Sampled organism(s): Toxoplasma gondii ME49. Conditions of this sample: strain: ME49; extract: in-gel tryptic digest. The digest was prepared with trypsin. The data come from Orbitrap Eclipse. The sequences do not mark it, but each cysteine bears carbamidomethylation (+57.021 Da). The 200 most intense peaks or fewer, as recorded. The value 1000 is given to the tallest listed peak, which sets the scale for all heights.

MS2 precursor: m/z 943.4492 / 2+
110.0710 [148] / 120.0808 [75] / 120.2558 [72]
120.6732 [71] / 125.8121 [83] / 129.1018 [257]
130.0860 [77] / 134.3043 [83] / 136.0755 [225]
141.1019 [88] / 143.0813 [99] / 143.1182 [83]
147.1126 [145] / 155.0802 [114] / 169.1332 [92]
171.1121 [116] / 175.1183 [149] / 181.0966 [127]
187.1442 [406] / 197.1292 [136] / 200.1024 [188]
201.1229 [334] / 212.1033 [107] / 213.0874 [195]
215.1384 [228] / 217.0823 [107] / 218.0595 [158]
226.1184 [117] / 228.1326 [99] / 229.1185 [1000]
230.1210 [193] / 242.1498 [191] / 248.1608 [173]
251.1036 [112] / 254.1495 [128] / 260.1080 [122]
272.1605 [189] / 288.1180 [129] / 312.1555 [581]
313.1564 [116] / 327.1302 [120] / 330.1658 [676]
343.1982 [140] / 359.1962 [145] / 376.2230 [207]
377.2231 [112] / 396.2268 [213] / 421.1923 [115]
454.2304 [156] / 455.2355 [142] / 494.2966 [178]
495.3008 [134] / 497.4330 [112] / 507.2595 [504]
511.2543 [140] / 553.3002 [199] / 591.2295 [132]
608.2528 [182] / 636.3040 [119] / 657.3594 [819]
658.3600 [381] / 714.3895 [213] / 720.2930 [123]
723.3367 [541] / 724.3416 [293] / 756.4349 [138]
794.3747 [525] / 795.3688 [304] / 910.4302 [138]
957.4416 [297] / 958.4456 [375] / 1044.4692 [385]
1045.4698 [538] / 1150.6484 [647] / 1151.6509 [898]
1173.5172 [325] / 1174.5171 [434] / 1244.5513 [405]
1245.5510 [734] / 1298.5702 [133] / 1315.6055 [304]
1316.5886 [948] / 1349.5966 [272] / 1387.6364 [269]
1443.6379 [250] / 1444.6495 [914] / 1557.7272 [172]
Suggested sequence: VETLGAAAESYASEMQTK
P(correct): 0.99
Mods: none | Elemental formula: C79H128N20O31S | Matched intensity: 44% | Bonds covered: 15 of 17 | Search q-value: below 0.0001 | Organism: Toxoplasma gondii | Order not fixed by the main ion series: V1-E2, G5-A6
Matched peaks: 129.1018 -> y1-H2O | 130.0860 -> y1-NH3 | 136.0755 -> immonium Y | 147.1126 -> y1 | 200.1024 -> int GAA | 201.1229 -> a2 | 229.1185 -> b2 | 230.1210 -> b2 M+1 | 242.1498 -> int LGA | 248.1608 -> y2 | 254.1495 -> int TLG-H2O | 272.1605 -> int TLG | 288.1180 -> int AES | 312.1555 -> b3-H2O | 313.1564 -> b3-H2O M+1 | 330.1658 -> b3 | 343.1982 -> int TLGA | 359.1962 -> y3-NH3 | 376.2230 -> y3 | 377.2231 -> y3 M+1 | 507.2595 -> y4 | 553.3002 -> b6-H2O | 636.3040 -> y5 | 723.3367 -> y6 | 724.3416 -> y6 M+1 | 794.3747 -> y7 | 957.4416 -> y8 | 1044.4692 -> y9 | 1173.5172 -> y10 | 1174.5171 -> y10 M+1 | 1244.5513 -> y11 | 1298.5702 -> y12-NH3 | 1315.6055 -> y12 | 1443.6379 -> y14